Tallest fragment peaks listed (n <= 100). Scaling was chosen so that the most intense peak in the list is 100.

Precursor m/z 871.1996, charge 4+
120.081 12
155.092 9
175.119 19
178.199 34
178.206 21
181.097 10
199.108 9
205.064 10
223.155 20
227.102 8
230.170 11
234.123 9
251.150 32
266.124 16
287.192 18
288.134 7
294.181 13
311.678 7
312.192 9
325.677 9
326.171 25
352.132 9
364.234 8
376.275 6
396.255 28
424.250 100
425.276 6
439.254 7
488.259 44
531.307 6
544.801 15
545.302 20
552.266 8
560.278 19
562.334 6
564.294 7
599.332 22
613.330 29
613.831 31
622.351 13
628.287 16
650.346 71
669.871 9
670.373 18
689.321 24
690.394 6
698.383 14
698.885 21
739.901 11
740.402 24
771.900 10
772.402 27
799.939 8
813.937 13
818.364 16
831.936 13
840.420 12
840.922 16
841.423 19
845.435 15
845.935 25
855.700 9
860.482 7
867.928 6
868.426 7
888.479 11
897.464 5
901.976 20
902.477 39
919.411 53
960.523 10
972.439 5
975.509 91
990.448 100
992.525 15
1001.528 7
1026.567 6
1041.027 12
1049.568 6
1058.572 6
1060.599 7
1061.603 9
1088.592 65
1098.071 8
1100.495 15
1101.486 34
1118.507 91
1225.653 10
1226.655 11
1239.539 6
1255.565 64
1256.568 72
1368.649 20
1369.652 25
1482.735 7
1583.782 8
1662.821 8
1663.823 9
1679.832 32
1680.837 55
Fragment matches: 175.119 -> y1 +R, 560.278 -> y4 +QQE, 689.321 -> y5 +E, 818.364 -> y6 +E, 919.411 -> y7 +T, 990.448 -> y8 +A, 1118.507 -> y9 +Q, 1255.565 -> y10 +H, 628.287 -> y10^2+, 1368.649 -> y11 +L, 1679.832 -> y14 +PTL, 840.420 -> y14^2+, 287.192 -> b1 +[TMT6plex]-G, 424.250 -> b2 +H, 650.346 -> b4 +PE, 325.677 -> b4^2+, 860.482 -> b6 +PL, 975.509 -> b7 +D, 488.259 -> b7^2+, 1088.592 -> b8 +L, 544.801 -> b8^2+, 1225.653 -> b9 +H, 613.330 -> b9^2+, 669.871 -> b10^2+ +L, 698.383 -> b11^2+ +G, 771.900 -> b12^2+ +M[Oxidation], 845.435 -> b13^2+ +F, 901.976 -> b14^2+ +L, 972.439 -> y8-H2O, 1100.495 -> y9-H2O, 1101.486 -> y9-NH3, 1662.821 -> y14-NH3, 396.255 -> a2, 622.351 -> a4, 1060.599 -> a8, 181.097 -> PT-H2O internal, 199.108 -> PT internal, 205.064 -> GM[Oxidation] internal, 223.155 -> LH-CO internal, 227.102 -> PE internal, 251.150 -> LH internal, 266.124 -> HQ internal, 294.181 -> LPT-H2O internal, 312.192 -> LPT internal, 326.171 -> PLD internal, 352.132 -> GM[Oxidation]F internal, 364.234 -> LHL internal, 425.276 -> LPTL internal, 439.254 -> PLDL internal, 552.266 -> PEPLD internal, 562.334 -> PTLLH internal, 690.394 -> PTLLHQ internal, 120.081 -> imm(F), 230.170 -> whole tag, 545.302 -> b8^2+ isotope, 613.831 -> b9^2+ isotope, 698.885 -> b11^2+ isotope, 840.922 -> y14^2+ isotope, 841.423 -> y14^2+ 2nd isotope, 845.935 -> b13^2+ isotope, 902.477 -> b14^2+ isotope, 1061.603 -> a8 isotope, 1226.655 -> b9 isotope, 1256.568 -> y10 isotope, 1369.652 -> y11 isotope, 1663.823 -> y14-NH3 isotope, 1680.837 -> y14 isotope
Assignment: [TMT6plex]-GHPEPLDLHLGM[Oxidation]FLPTLLHQATEEQQER
Confidence in the match: firm
Other contenders: none close
Modifications: a TMT 6/10/11-plex tag on the N-terminus and oxidation on M12 | Chemical formula: C151[13C]4H242N41[15N]O47S | Monoisotopic mass: 3480.7663 Da | Error: +0.9 ppm | Intensity explained: 82% | Backbone bonds with an ion: 21 of 27 | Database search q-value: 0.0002 | Order not fixed by the main ion series: P3-E4, P5-L6, P15-L17, Q25-E27

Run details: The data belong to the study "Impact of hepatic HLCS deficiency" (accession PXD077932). The sample was sourced from Mus musculus. Experimental condition: run type: fraction series; material: liver; genotype: Hlcs floxed; time: 24 h fasted; tmt mix: eGFP-injected control and iCre-injected Hlcs liver knockout; fraction: 7. Peptides were generated by digestion with trypsin. Fragmentation was carried out by HCD, with Orbitrap Fusion Lumos as the instrument.